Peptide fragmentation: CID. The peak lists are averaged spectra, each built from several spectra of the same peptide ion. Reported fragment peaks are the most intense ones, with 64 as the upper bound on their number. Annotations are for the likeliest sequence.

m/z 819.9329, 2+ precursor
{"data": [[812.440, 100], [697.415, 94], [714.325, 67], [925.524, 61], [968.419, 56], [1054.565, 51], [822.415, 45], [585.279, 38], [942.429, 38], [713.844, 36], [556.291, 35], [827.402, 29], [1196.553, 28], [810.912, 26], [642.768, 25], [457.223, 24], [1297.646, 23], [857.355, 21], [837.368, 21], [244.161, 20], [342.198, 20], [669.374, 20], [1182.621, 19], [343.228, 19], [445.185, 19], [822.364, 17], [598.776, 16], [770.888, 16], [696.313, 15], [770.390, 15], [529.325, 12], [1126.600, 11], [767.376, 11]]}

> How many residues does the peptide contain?
Its length is 16 residues.

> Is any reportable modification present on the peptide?
Nope.

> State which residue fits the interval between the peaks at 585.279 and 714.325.
The difference is 129.046, which corresponds to glutamate (E), residue mass 129.043.

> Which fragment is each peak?
244.161 y2 +PK | 343.228 y3 +V | 529.325 y5 +SV | 697.415 y7 +PA | 812.440 y8 +D | 925.524 y9 +L | 1054.565 y10 +E | 1182.621 y12 +GA | 1297.646 y13 +D | 713.844 y14^2+ +E | 770.390 y15^2+ +L | 342.198 b3 +VLE | 457.223 b4 +D | 585.279 b6 +GA | 714.325 b7 +E | 827.402 b8 +L | 942.429 b9 +D | 696.313 b7-H2O | 810.912 parent-H2O^2+ | 770.888 y15^2+ isotope

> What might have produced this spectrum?
VLEDGAELDPASVVPK (99%)